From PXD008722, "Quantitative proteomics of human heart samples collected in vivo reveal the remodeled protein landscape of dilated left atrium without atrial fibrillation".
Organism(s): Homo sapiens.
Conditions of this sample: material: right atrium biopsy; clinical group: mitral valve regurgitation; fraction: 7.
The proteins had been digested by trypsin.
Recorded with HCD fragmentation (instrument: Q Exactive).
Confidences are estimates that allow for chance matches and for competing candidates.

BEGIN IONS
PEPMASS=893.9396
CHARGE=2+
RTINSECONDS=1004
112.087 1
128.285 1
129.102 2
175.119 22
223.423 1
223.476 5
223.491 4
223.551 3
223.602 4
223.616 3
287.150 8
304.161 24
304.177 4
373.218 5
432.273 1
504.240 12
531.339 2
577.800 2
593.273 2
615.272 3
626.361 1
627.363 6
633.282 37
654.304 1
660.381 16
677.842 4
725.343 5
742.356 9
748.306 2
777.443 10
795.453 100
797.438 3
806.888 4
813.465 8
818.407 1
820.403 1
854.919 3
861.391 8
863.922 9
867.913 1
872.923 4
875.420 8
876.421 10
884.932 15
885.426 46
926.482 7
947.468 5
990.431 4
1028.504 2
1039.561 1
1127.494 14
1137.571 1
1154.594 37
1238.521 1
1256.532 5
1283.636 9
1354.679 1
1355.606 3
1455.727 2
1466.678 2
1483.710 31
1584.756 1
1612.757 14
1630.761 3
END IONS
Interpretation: FRKVQ[+0.9840]HELDEAEER [firm]
Mods: deamidation on Q5
Error: +0.0 ppm
Share of listed intensity explained: 63%
Bonds covered: 13 of 13
Measured neutral mass: 1785.865 Da
Residues whose order the peaks leave open: none
Fragment assignments:
| m/z | ion |
|---|---|
| 112.087 | imm R-NH3 |
| 175.119 | y1 |
| 287.150 | b2-NH3 |
| 304.161 | y2 |
| 304.177 | b2 |
| 432.273 | b3 |
| 504.240 | y4 |
| 531.339 | b4 |
| 577.800 | b9++ |
| 615.272 | y5-H2O |
| 633.282 | y5 |
| 660.381 | b5 |
| 677.842 | b11++ |
| 742.356 | b12++ |
| 748.306 | y6 |
| 797.438 | b6 |
| 806.888 | b13++ |
| 820.403 | y13++ |
| 861.391 | y7 |
| 884.932 | p-H2O++ |
| 885.426 | p-NH3++ |
| 926.482 | b7 |
| 990.431 | y8 |
| 1039.561 | b8 |
| 1127.494 | y9 |
| 1137.571 | b9-NH3 |
| 1154.594 | b9 |
| 1238.521 | y10-H2O |
| 1256.532 | y10 |
| 1283.636 | b10 |
| 1354.679 | b11 |
| 1355.606 | y11 |
| 1455.727 | a12 |
| 1466.678 | b12-NH3 |
| 1483.710 | b12 |
| 1584.756 | a13 |
| 1612.757 | b13 |